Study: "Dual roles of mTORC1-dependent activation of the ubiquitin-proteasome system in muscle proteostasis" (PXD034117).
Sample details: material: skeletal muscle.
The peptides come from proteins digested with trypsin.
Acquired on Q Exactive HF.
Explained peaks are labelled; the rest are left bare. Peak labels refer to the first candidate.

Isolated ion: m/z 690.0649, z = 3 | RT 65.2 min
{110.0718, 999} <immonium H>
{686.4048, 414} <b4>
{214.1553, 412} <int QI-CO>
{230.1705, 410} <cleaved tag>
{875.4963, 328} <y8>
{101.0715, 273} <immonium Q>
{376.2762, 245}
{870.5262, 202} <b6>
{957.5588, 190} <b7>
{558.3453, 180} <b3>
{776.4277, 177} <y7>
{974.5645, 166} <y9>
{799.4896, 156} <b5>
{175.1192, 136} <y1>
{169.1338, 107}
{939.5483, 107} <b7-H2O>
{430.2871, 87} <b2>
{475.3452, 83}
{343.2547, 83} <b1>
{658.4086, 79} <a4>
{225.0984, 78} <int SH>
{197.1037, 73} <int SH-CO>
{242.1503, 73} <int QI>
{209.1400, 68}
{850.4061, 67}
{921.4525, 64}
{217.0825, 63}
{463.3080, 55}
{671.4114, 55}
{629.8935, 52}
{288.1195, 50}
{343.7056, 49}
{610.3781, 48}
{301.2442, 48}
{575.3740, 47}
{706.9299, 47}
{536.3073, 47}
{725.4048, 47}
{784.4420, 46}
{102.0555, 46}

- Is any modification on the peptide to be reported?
  Yes (a TMT 6/10/11-plex tag on the N-terminus).

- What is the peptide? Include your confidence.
  [TMT6plex]-LSQQIASHVVSTATQLR
Estimated probability: 99%

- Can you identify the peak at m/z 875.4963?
  m/z 875.4963 is labelled y8, which refers to the last 8 residues (VSTATQLR), charge 1+.

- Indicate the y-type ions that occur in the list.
  y1, y7, y8 and y9.

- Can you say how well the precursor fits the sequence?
  Calculated m/z: 690.0619; error: +4.3 ppm.

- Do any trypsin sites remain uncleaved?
  No missed cleavages.